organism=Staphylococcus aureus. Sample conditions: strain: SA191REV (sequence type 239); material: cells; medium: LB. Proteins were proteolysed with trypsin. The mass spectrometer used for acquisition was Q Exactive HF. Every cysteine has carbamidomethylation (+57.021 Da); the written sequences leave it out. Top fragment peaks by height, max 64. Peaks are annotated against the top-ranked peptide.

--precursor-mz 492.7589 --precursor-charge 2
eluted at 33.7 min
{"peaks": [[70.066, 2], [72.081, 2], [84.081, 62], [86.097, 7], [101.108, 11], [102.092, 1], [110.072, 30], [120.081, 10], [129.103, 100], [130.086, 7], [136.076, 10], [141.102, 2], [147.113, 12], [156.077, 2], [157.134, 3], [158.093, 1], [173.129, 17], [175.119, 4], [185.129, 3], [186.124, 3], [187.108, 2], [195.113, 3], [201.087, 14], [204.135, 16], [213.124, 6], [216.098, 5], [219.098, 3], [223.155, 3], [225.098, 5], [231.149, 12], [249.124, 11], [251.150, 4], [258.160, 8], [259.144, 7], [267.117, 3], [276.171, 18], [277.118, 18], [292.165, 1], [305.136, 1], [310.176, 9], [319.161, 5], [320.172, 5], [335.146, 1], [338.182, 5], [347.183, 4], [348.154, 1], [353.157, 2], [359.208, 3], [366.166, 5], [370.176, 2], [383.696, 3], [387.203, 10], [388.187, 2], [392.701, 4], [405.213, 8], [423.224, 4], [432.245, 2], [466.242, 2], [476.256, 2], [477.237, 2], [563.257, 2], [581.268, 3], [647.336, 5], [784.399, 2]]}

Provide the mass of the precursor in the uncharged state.
By the relation M = (m/z − 1.00728) × 2, M is 983.503 Da.

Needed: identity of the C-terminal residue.
Residue: lysine (K).

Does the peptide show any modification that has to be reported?
Nope.

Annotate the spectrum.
{"147.113": "y1 +K", "204.135": "y2 +G", "319.161": "y3 +D", "432.245": "y4 +I", "647.336": "y6 +SQ", "784.399": "y7 +H", "392.701": "y7²⁺", "338.182": "b3 +SIH", "129.103": "y1-H2O", "130.086": "y1-NH3", "186.124": "y2-H2O", "187.108": "y2-NH3", "383.696": "y7-H2O²⁺", "320.172": "b3-H2O", "173.129": "a2", "335.146": "HSQ-H2O internal", "353.157": "HSQ internal", "466.242": "IHSQ internal", "84.081": "immonium K-NH3", "86.097": "immonium L/I", "101.108": "immonium K", "110.072": "immonium H"}

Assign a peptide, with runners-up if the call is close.
SIHSQIDGK (99%)

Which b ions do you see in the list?
b3.

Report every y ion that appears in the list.
y1, y2, y3, y4, y6 and y7.

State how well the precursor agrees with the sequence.
Calculated m/z: 492.7591; error: -0.4 ppm.

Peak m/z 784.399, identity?
The ion y7 gives the peak at m/z 784.399; it corresponds to the last 7 residues (HSQIDGK), charge 1+.